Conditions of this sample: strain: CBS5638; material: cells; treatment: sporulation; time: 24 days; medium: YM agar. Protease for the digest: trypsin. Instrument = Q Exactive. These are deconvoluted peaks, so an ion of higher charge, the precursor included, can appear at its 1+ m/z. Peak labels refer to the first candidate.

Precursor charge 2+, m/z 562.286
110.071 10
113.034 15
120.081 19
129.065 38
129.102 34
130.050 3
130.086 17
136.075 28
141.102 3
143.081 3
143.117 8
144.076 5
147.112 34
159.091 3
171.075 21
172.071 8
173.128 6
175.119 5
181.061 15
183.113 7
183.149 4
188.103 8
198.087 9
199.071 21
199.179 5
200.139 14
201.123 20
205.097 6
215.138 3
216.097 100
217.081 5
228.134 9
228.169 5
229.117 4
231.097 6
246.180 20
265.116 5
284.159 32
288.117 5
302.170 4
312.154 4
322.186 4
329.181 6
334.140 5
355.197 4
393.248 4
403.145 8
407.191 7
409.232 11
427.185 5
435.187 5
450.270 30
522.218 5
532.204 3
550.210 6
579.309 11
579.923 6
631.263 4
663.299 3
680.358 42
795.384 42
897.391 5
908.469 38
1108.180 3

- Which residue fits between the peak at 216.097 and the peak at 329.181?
  The separation is 113.084, consistent with leucine or isoleucine (L/I) at residue mass 113.084.

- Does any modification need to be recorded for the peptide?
  No, none.

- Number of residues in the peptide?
  10 residues.

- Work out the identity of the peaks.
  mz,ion
147.112,y1+ +K
246.180,y2+ +V
393.248,y3+ +F
450.270,y4+ +G
579.309,y5+ +E
680.358,y6+ +T
795.384,y7+ +D
908.469,y8+ +L
216.097,b2+ +TN
329.181,b3+ +L
129.102,y1-H2O+
130.086,y1-NH3+
228.169,y2-H2O+
198.087,b2-H2O+
199.071,b2-NH3+
312.154,b3-NH3+
427.185,b4-NH3+
188.103,a2+
200.139,int NL-CO
201.123,int LD-CO
205.097,int GF
217.081,int DT
228.134,int NL
229.117,int LD
231.097,int TE
288.117,int TEG
334.140,int EGF
403.145,int DTEG
435.187,int TEGF
120.081,imm(F)

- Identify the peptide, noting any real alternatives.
  TNLDTEGFVK (0.99)